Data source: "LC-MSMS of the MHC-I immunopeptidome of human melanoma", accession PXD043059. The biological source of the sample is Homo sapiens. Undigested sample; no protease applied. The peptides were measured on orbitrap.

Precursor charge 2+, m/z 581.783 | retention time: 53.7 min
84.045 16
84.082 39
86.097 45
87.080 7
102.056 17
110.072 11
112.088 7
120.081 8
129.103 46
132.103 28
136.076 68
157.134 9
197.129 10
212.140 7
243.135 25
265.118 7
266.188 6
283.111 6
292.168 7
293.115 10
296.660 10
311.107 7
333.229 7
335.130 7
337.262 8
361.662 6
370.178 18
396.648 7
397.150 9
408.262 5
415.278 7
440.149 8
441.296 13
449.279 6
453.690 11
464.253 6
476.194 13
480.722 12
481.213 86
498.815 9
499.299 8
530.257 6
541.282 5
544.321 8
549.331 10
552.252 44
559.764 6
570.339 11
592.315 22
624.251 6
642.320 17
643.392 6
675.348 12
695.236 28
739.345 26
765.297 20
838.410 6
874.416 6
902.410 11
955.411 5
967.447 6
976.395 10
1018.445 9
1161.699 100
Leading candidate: KYTAQM[Oxidation]YEL, probability 90%
Theoretical neutral mass: 1161.5376 Da; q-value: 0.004; Protein: Serine/threonine-protein phosphatase 5 (PPP5C, P53041); Residues: 322-330; Residues the ladder does not order: K1-Y2, T3-A4
What each peak is:
ion	m/z
imm Y	136.076
imm L/I	86.097
imm K-NH3	84.082
y1	132.103
b6	739.345
y2-H2O	243.135
b5	592.315
b6(2+)	370.178
imm E	102.056
imm E-H2O	84.045
b6-CH4SO	675.348
b7	902.410
b5(2+)	296.660
internal M[Oxidation]YE	440.149
b2	292.168
a7	874.416
b6-NH3(2+)	361.662
b7-CH4SO	838.410
b4	464.253